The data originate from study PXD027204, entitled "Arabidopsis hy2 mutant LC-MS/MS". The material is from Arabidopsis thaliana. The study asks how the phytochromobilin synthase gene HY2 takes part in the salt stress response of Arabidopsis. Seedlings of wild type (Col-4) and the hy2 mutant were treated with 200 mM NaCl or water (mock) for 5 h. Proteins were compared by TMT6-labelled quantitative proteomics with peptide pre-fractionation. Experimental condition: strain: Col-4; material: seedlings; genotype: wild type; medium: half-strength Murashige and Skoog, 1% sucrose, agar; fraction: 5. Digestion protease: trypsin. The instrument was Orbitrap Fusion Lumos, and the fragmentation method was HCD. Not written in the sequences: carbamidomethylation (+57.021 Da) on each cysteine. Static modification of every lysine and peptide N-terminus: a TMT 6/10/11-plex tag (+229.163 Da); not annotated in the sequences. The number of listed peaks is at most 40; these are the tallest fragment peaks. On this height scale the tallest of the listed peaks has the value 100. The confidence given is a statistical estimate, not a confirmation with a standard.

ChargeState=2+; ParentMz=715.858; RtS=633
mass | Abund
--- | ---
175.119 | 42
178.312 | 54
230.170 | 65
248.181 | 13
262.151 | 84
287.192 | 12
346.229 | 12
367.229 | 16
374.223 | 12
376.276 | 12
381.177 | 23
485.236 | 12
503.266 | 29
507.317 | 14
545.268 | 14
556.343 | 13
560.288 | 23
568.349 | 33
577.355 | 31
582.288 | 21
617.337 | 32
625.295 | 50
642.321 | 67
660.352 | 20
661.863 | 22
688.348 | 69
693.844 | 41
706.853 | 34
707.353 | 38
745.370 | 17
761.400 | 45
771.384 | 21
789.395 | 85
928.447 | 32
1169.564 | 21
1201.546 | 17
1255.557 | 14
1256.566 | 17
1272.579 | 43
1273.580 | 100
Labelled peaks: 175.119 (y1), 262.151 (y2), 545.268 (y5), 642.321 (y6), 928.447 (y9), 287.192 (b1), 374.223 (b2), 503.266 (b3), 560.288 (b4), 688.348 (b5), 789.395 (b6), 1169.564 (b10), 625.295 (y6-NH3), 771.384 (b6-H2O), 346.229 (a2), 660.352 (a5), 761.400 (a6), 706.853 (p-H2O(2+)), 381.177 (PPGE internal), 230.170 (tag ion), 707.353 (p-H2O(2+) M+1)
Proposed sequence: GSEGQTPPGESR - 0.99
Mods: only the fixed ones
Theoretical neutral mass: 1429.7000 Da
Bonds covered: 9 of 11
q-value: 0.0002
Source protein: Probable inactive receptor kinase At2g26730 (At2g26730, O48788)
Residues: 639-650
Species: Arabidopsis thaliana
Observed mass: 1429.701 Da